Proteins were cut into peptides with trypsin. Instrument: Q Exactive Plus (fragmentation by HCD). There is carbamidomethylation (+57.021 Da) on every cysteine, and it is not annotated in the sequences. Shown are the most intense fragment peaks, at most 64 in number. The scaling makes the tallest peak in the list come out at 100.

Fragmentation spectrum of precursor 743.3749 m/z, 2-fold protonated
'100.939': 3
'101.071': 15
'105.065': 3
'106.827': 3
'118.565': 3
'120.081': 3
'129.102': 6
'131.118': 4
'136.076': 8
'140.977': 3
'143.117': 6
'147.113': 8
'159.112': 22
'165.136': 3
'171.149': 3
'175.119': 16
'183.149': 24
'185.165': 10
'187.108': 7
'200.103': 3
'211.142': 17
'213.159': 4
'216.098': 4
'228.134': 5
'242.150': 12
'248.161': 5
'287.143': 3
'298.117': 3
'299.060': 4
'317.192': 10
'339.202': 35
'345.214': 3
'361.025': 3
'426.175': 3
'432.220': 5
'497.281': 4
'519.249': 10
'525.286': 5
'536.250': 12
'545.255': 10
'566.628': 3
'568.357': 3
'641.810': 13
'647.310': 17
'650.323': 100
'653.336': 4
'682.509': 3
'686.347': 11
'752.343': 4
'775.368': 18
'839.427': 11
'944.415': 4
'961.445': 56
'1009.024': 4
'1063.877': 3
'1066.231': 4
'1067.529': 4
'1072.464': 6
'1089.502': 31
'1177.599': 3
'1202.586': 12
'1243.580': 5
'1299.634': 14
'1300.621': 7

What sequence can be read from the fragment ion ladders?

The neutral mass is 1484.735 Da for the 2+ precursor at m/z 743.3749.

Take water plus a proton (19.018) as the start and read the y series from the C-terminus:
y1 175.119: +156.101 = R
y3 317.192: +142.073 = maybe A + A
y4 432.220: +115.028 = D
y5 519.249: +87.029 = S
y6 647.310: +128.061 = Q
y7 775.368: +128.058 = Q
y8 961.445: +186.077 = W
y9 1089.502: +128.057 = Q
y10 1202.586: +113.084 = L/I
y11 1299.634: +97.048 = P
From: last y ion; to: whole peptide (MH+); difference: 186.11 = perhaps S + V (order unknown)

What the steps support is <gap 186.11>PLQWQQSD<gap 142.073>R; they leave the rest open. L is written for L/I.

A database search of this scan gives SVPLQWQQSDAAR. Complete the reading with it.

SV weighs 186.100, for the gap of 186.11.
AA weighs 142.074, for the gap of 142.073.
Its calculated mass is 1484.737 Da, and the precursor gives 1484.735.

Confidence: 99%
Assigned peaks: {"101.071": "imm Q", "159.112": "a2", "175.119": "y1", "183.149": "int(PL-CO)", "187.108": "b2", "211.142": "int(PL)", "216.098": "int(QS)", "242.150": "int(LQ)", "317.192": "y3", "339.202": "int(PLQ)", "432.220": "y4", "519.249": "y5", "536.250": "y9-H2O(2+)", "545.255": "y9(2+)", "641.810": "y11-NH3(2+)", "647.310": "y6", "650.323": "y11(2+)", "653.336": "int(PLQWQ)", "775.368": "y7", "944.415": "y8-NH3", "961.445": "y8", "1089.502": "y9", "1202.586": "y10", "1299.634": "y11"}